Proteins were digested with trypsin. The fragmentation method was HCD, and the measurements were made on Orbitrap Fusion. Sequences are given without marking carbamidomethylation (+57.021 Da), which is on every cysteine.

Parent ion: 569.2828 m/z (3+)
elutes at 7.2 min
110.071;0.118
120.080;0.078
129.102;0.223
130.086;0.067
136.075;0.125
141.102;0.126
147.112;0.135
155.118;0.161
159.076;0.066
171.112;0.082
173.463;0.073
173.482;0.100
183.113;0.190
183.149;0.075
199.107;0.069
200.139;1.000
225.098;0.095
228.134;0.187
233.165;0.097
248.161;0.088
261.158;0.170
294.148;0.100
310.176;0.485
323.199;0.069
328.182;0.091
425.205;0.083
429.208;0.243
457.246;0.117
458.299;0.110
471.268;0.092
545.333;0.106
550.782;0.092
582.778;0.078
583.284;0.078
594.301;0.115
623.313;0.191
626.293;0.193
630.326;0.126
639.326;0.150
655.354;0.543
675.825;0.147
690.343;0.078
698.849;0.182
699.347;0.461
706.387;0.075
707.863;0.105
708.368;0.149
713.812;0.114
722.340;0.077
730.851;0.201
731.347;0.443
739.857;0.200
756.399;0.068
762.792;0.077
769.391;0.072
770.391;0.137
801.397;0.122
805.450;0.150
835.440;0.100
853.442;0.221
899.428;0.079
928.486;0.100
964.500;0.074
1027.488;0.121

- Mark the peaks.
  [(110.071, "imm. H"), (120.080, "imm. F"), (129.102, "y1-18"), (130.086, "y1-17"), (147.112, "y1"), (200.139, "a2"), (228.134, "b2"), (294.148, "y2"), (582.778, "y8^2"), (583.284, "y8^2 M+1"), (623.313, "y4"), (626.293, "y9^2"), (675.825, "y10^2"), (706.387, "y5-64"), (730.851, "y11-18^2"), (731.347, "y11-17^2"), (739.857, "y11^2"), (770.391, "y5"), (899.428, "y6"), (1027.488, "y7")]

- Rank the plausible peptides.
  NIQVSHQEFSK[GG]M[Oxidation]K
Probability: 99%

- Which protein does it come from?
  Programmed cell death 6-interacting protein (Pdcd6ip, Q9WU78), residues 628 to 640.

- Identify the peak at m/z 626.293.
  Peak at m/z 626.293, assigned y9^2: the last 9 residues (SHQEFSKMK), charge 2+.